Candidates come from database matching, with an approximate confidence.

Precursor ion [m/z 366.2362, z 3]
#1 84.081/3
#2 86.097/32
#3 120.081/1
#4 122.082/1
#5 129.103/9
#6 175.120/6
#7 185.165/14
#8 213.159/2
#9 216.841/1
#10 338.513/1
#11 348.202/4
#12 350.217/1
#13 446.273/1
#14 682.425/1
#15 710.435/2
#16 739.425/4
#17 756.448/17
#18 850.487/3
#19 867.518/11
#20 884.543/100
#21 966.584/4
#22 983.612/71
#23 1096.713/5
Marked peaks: 175.120 (y1), 446.273 (y4), 350.217 (y6²⁺), 756.448 (y7), 884.543 (y8), 983.612 (y9), 213.159 (b2), 739.425 (y7-NH3), 867.518 (y8-NH3), 966.584 (y9-NH3), 185.165 (a2), 84.081 (immonium K-NH3), 86.097 (immonium L/I)
Interpretation: IVKGPRGTLR
Match confidence: 99%
Formula: C48H89N17O12 | Theoretical neutral mass: 1095.6877 Da | Bond coverage: 6 of 9 | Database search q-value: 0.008 | Residues the ladder does not order: P5-R6, G7-L9

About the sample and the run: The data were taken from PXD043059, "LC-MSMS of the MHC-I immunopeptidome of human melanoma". Sample origin: Homo sapiens. Prep note: protease digestion skipped. Acquired on orbitrap.